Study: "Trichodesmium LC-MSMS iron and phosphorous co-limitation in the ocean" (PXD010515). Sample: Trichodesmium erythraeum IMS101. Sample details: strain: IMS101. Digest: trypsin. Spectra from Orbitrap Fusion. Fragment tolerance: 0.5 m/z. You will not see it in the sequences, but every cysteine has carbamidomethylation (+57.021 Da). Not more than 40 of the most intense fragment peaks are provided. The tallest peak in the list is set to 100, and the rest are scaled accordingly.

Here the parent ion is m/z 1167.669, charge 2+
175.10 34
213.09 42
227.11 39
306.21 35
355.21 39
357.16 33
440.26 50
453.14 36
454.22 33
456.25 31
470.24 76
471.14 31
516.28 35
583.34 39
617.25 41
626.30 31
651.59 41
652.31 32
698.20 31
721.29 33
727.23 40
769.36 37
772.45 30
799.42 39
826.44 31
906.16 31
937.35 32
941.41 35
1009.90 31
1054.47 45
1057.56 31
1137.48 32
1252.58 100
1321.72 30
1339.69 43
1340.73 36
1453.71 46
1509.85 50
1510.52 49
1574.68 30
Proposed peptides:
* ILQDILEGISPEVKPLVISDR: very strong
Bonds covered: 10 of 20 | Protein: UDP-N-acetylmuramoyl-L-alanyl-D-glutamate--2,6-diaminopimelate ligase (murE, Q10X66) | Residues: 433-453
Assignments:
y11	1252.58
b4	470.24
y14	1509.85
y19++	1054.47
y12	1339.69
y13++	727.23
b3	355.21
b2	227.11
b5	583.34
y7	799.42
y12 iso1	1340.73
y1	175.10
b4 iso1	471.14